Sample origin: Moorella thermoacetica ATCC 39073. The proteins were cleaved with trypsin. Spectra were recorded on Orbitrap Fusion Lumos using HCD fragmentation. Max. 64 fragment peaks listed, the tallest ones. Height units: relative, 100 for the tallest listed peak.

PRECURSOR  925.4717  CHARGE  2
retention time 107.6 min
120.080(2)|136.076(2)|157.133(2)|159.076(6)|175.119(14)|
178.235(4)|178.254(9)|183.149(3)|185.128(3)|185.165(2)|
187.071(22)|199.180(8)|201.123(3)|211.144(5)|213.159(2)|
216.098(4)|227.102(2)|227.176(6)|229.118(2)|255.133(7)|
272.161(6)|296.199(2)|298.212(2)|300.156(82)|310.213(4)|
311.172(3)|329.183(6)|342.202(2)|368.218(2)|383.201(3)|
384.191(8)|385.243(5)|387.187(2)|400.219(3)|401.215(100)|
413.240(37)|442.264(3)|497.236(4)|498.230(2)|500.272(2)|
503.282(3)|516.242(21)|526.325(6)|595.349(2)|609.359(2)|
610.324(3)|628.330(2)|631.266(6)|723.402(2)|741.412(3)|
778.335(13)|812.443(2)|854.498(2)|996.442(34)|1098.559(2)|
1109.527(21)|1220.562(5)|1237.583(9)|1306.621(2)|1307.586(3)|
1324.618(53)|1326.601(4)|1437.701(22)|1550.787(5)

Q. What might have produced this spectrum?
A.
1. DALLISQLAFFDDPER, 0.99

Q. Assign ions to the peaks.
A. 120.080 (imm(F)), 157.133 (internal AL-CO), 159.076 (a2), 175.119 (y1), 185.128 (internal AL), 187.071 (b2), 199.180 (internal LL-CO), 201.123 (internal IS), 216.098 (internal SQ), 227.102 (internal PE), 227.176 (internal LL), 272.161 (a3), 298.212 (internal ALL), 300.156 (b3), 311.172 (internal ISQ-H2O), 329.183 (internal ISQ), 383.201 (y3-H2O), 384.191 (y3-NH3), 385.243 (a4), 400.219 (internal SQLA), 401.215 (y3), 413.240 (b4), 442.264 (internal LISQ), 498.230 (y4-H2O), 516.242 (y4), 526.325 (b5), 595.349 (b6-H2O), 631.266 (y5), 723.402 (b7-H2O), 741.412 (b7), 778.335 (y6), 854.498 (b8), 996.442 (y8), 1109.527 (y9), 1220.562 (y10-NH3), 1237.583 (y10), 1307.586 (y11-NH3), 1324.618 (y11), 1437.701 (y12), 1550.787 (y13)

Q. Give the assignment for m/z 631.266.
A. The peak at m/z 631.266 is the ion y5, which here means the last 5 residues (DDPER), charge 1+.

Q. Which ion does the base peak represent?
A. m/z 401.215 is due to y3, that is, the last 3 residues (PER), charge 1+.

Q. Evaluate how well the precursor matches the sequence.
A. Theoretical m/z 925.4702; mass error +1.7 ppm.

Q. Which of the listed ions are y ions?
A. y1, y3, y4, y5, y6, y8, y9, y10, y11, y12 and y13.